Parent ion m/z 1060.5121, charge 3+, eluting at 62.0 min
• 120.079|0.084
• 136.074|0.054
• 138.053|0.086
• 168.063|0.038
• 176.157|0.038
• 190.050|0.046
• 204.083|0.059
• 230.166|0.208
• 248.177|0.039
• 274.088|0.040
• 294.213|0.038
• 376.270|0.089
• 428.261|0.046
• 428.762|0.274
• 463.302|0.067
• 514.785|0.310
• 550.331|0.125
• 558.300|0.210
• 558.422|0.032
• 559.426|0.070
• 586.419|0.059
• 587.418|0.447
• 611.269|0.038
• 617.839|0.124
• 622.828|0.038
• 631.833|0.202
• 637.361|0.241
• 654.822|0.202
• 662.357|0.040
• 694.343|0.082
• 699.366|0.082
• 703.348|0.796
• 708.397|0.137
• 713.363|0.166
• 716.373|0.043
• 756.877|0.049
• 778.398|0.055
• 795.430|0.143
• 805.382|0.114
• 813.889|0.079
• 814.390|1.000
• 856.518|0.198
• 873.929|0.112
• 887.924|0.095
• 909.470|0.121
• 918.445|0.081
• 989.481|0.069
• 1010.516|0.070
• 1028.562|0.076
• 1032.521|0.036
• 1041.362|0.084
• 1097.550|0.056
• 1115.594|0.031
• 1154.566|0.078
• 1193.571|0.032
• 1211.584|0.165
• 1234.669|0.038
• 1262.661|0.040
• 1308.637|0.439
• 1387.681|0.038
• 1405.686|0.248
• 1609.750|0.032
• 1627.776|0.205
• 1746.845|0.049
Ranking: {"[+229.1629]-K[+229.1629]PGDGDSFYSDFPPGGSTNSASSSK[+229.1629]": "near certain, 99%"}
Elemental formula: C130[13C]12H214N31[15N]3O48
Monoisotopic mass: 3178.5663 Da
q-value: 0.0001
From protein: Disintegrin and metalloproteinase domain-containing protein 22 (Adam22, Q9R1V6)
Order not shown by the fragments: P2-D4, G5-D6
Explained peaks: imm F (120.079), imm Y (136.074), intact tag (230.166), b1²⁺ (294.213), y1 (376.270), b4²⁺ (428.762), y2 (463.302), b6²⁺ (514.785), y3 (550.331), b7²⁺ (558.300), a1 (559.426), b1 (587.418), b8-H2O²⁺ (622.828), b8²⁺ (631.833), y4 (637.361), y12²⁺ (654.822), y13-H2O²⁺ (694.343), y13²⁺ (703.348), y5 (708.397), b9²⁺ (713.363), b10²⁺ (756.877), y6-NH3 (778.398), y6 (795.430), b11-H2O²⁺ (805.382), b11²⁺ (814.390), b4 (856.518), b12²⁺ (887.924), y7 (909.470), y8 (1010.516), b6 (1028.562), y9 (1097.550), b7 (1115.594), y10 (1154.566), y11-H2O (1193.571), y11 (1211.584), a8 (1234.669), b8 (1262.661), y12 (1308.637), y13-H2O (1387.681), y13 (1405.686), b11 (1627.776)

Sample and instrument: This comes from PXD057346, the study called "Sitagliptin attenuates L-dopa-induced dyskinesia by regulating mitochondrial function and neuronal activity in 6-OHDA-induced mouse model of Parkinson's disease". Material from Mus musculus was analysed. Sample conditions: run type: fraction series; material: striatum; mixed conditions: vehicle + L-dopa and sitagliptin + L-dopa; fraction: fraction 01. For digestion, trypsin was used. Which instrument and fragmentation? Orbitrap Exploris 240 and HCD.